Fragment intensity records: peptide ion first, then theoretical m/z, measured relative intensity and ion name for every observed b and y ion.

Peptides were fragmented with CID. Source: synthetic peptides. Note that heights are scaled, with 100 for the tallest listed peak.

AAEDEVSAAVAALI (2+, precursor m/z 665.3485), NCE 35
245.186 22 y(2)
316.223 11 y(3)
387.260 44 y(4)
486.329 53 y(5)
516.194 17 b(5)
557.366 42 y(6)
615.262 100 b(6)
628.403 33 y(7)
702.294 17 b(7)
715.435 75 y(8)
773.331 39 b(8)
814.503 14 y(9)
844.368 61 b(9)
943.437 81 b(10)
1014.474 28 b(11)
1085.511 89 b(12)
1198.595 25 b(13)

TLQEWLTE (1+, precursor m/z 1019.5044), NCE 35
472.240 4 b(4)
548.271 14 y(4)
658.320 37 b(5)
677.314 7 y(5)
771.404 100 b(6)
805.373 11 y(6)
872.451 64 b(7)

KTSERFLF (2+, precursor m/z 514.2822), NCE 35
166.086 4 y(1)
230.150 3 b(2)
279.170 2 y(2)
375.201 2 b(6)^2+
431.743 53 b(7)^2+
446.225 2 b(4)
450.235 1 y(7)^2+
582.340 8 y(4)
602.326 4 b(5)
711.382 6 y(5)
749.394 3 b(6)
798.414 61 y(6)
862.478 7 b(7)
899.462 100 y(7)

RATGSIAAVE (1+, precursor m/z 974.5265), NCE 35
329.193 2 b(3)
386.215 1 b(4)
473.247 5 b(5)
586.331 5 b(6)
657.368 9 b(7)
728.405 33 b(8)
747.388 2 y(8)
818.425 2 y(9)
827.473 100 b(9)

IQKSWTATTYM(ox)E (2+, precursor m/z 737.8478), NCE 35
242.150 17 b(2)
295.096 46 y(2)
370.245 7 b(3)
372.706 2 b(6)^2+
408.224 2 b(7)^2+
457.277 10 b(4)
458.159 42 y(3)
458.748 11 b(8)^2+
509.272 4 b(9)^2+
559.207 55 y(4)
617.276 5 y(10)^2+
643.356 44 b(5)
660.255 100 y(5)
664.321 37 b(11)^2+
681.306 25 y(11)^2+
731.292 3 y(6)
744.404 19 b(6)
815.441 100 b(7)
832.339 63 y(7)
916.489 77 b(8)
1017.536 33 b(9)
1018.419 28 y(8)
1105.451 31 y(9)
1180.600 46 b(10)
1233.546 69 y(10)
1327.635 2 b(11)

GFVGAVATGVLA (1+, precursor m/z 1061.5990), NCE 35
531.293 2 b(6)
602.330 9 b(7)
703.377 7 b(8)
758.441 2 y(9)
760.399 17 b(9)
857.509 1 y(10)
859.467 94 b(10)
972.551 100 b(11)
1004.578 1 y(11)

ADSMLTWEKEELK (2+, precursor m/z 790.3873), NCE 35
260.197 13 y(2)
274.103 5 b(3)
388.213 1 y(6)^2+
389.239 4 y(3)
405.144 3 b(4)
518.282 17 y(4)
531.777 4 y(8)^2+
588.319 5 y(9)^2+
619.276 4 b(6)
646.377 26 y(5)
653.839 10 y(10)^2+
660.792 1 b(11)^2+
697.355 100 y(11)^2+
717.334 3 b(12)^2+
754.869 4 y(12)^2+
775.420 33 y(6)
805.355 4 b(7)
934.398 5 b(8)
961.499 55 y(7)
1062.492 85 b(9)
1175.631 27 y(9)
1191.535 12 b(10)
1306.671 3 y(10)
1320.578 35 b(11)
1393.703 2 y(11)
1433.662 17 b(12)

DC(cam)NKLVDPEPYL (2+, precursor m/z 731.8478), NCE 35
276.065 7 b(2)
295.165 14 y(2)
390.108 5 b(3)
392.218 100 y(3)
471.721 2 b(8)^2+
518.203 16 b(4)
521.261 7 y(4)
584.769 4 b(10)^2+
618.313 69 y(5)
631.287 19 b(5)
666.300 27 b(11)^2+
674.334 3 y(11)^2+
832.409 15 y(7)
845.382 84 b(7)
942.435 2 b(8)
945.493 12 y(8)
1071.478 92 b(9)
1073.588 5 y(9)
1187.631 5 y(10)

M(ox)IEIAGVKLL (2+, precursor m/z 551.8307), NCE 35
245.186 12 y(2)
261.127 21 b(2)
373.281 64 y(3)
390.169 27 b(3)
421.771 5 y(8)^2+
429.741 8 b(8)^2+
472.349 14 y(4)
478.313 8 y(9)^2+
486.283 64 b(9)^2+
503.253 21 b(4)
529.371 100 y(5)
574.291 12 b(5)
600.408 31 y(6)
631.312 5 b(6)
713.492 21 y(7)
730.380 62 b(7)
842.535 21 y(8)
858.475 15 b(8)
971.559 11 b(9)

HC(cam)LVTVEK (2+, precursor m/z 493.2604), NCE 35
147.113 6 y(1)
276.155 10 y(2)
298.097 44 b(2)
375.224 7 y(3)
411.181 8 b(3)
420.208 1 b(7)^2+
424.731 7 y(7)^2+
476.271 22 y(4)
510.249 18 b(4)
575.340 22 y(5)
611.297 11 b(5)
688.424 88 y(6)
710.365 27 b(6)
839.408 42 b(7)
848.455 100 y(7)

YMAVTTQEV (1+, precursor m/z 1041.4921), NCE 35
295.111 2 b(2)
366.148 3 b(3)
375.187 4 y(3)
465.217 6 b(4)
476.235 8 y(4)
566.264 10 b(5)
577.283 34 y(5)
667.312 16 b(6)
676.351 15 y(6)
747.388 9 y(7)
795.371 41 b(7)
878.429 1 y(8)
924.413 100 b(8)